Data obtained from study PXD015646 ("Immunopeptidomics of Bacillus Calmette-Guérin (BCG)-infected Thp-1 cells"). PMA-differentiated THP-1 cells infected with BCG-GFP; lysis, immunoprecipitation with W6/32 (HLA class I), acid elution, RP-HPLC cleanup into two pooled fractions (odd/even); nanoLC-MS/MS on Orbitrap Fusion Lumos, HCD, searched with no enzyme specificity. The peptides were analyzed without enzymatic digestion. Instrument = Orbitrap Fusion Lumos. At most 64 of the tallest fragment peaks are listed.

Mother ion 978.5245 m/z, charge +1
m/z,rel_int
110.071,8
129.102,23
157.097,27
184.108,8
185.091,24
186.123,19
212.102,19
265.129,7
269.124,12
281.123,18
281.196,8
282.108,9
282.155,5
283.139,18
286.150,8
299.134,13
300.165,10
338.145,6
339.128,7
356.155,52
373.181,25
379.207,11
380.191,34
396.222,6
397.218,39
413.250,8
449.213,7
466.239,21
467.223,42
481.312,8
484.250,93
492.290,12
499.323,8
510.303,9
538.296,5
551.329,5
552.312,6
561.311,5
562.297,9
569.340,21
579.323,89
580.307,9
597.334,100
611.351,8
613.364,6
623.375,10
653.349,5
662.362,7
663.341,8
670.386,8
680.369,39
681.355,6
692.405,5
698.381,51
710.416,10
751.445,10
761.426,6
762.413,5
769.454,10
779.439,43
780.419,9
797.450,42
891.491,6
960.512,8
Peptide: SPNGKLTVY
Certainty: 99%
Formula: C44H71N11O14 | Calculated mass: 977.5182 Da | Bond coverage: 8 of 8 | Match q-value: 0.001 | Neutral mass: 977.517 Da | Order not shown by the fragments: none
What each peak is: 597.334: b6, 484.250: b5, 579.323: b6-18, 356.155: b4, 698.381: b7, 779.439: b8-18, 797.450: b8, 467.223: b5-17, 680.369: b7-18, 397.218: int. PNGK, 157.097: a2, 185.091: b2, 466.239: b5-18, 569.340: a6, 186.123: int. GK, 212.102: int. PN, 299.134: b3, 269.124: int. PNG, 300.165: int. NGK, 623.375: y5, 769.454: a8, 510.303: int. PNGKL, 580.307: b6-17, 780.419: b8-17, 670.386: a7, 413.250: int. NGKL, 611.351: int. PNGKLT, 184.108: int. PN-28, 960.512: prec-18, 339.128: b4-17, 338.145: b4-18, 891.491: y8, 681.355: b7-17